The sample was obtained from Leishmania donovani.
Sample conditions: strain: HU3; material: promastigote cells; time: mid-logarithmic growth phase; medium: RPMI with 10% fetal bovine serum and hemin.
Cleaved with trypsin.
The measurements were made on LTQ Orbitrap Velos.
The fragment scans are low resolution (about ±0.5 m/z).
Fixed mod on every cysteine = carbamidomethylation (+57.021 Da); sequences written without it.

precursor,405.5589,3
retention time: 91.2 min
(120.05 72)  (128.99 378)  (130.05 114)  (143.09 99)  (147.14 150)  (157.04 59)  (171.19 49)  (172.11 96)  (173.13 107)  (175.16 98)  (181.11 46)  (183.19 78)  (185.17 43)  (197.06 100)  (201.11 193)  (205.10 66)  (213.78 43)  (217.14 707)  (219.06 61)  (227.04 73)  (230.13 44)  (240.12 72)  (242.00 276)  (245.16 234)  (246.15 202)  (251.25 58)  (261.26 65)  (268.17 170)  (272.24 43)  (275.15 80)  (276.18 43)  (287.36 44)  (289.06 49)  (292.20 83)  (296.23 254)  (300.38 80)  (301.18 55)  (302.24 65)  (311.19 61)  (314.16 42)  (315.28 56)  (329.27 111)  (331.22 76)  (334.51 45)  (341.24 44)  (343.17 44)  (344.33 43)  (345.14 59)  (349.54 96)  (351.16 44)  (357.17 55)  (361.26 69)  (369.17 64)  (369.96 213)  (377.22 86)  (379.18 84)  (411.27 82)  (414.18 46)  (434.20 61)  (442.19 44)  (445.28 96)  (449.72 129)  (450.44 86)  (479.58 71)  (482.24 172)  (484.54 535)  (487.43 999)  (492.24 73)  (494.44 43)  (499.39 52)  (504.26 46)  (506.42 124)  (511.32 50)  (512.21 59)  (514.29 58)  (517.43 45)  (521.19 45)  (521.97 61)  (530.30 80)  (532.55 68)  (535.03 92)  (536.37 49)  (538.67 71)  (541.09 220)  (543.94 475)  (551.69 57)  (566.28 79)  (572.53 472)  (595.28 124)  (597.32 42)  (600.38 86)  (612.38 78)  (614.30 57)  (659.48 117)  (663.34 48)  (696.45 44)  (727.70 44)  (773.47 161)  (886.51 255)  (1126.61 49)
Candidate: AGISLNEHFVK, 99%
Modifications: none
Molecular formula: C55H87N15O16
Mass error: +7.7 ppm
Share of listed intensity explained: 35%
Cleavages seen: 9 of 10
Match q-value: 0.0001
Neutral mass: 1213.655 Da
Residues the ladder does not order: F9-V10
Marked peaks:
147.14 → y1 +K
197.06 → y3++ +FV
530.30 → y4 +H
659.48 → y5 +E
773.47 → y6 +N
886.51 → y7 +L
296.23 → y7+++
487.43 → y8++ +S
543.94 → y9++ +I
572.53 → y10++ +G
128.99 → b2 +AG
242.00 → b3 +I
329.27 → b4 +S
442.19 → b5 +L
311.19 → b4-H2O
535.03 → b10++ or y9-H2O++
120.05 → immonium F